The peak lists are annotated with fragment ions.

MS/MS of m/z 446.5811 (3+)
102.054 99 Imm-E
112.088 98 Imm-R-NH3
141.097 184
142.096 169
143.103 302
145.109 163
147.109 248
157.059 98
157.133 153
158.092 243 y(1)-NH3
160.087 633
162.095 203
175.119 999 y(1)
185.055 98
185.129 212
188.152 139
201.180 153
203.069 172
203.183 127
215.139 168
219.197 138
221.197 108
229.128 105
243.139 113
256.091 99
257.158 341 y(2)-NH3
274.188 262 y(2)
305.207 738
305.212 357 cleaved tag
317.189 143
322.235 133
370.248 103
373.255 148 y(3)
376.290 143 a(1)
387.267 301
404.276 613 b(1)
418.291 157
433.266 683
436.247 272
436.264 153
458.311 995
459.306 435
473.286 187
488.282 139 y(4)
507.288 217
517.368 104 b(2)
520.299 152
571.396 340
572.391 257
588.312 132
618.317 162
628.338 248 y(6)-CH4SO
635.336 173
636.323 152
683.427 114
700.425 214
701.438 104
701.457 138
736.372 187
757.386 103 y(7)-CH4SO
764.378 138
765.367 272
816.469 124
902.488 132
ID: (itraq8)-VLEGM(ox)DVVR [very strong, 99%]
Modifications: an iTRAQ 8-plex tag on the N-terminus and oxidation on M5 | Precursor error: -8.4 ppm | Cleavages seen: 6 of 8 | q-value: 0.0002 | From protein: Peptidyl-prolyl cis-trans isomerase B (Ppib, P24369) | Measured neutral mass: 1336.721 Da | Order not shown by the fragments: E3-M5

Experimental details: The origin of the sample is Mus musculus. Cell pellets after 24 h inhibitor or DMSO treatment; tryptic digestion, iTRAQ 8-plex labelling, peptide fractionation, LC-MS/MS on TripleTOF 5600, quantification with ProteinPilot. Recorded for this sample: material: cultured fibroblast cells; time: 24 h treatment; medium: DMEM with 10% fetal bovine serum; mixed in run: normal NIH-3T3 and Ras-transformed NIH-3T3 cells treated with vehicle (DMSO), geldanamycin, PU-H71 or pochoxime A. The digest was prepared with trypsin. Which instrument? TripleTOF 5600.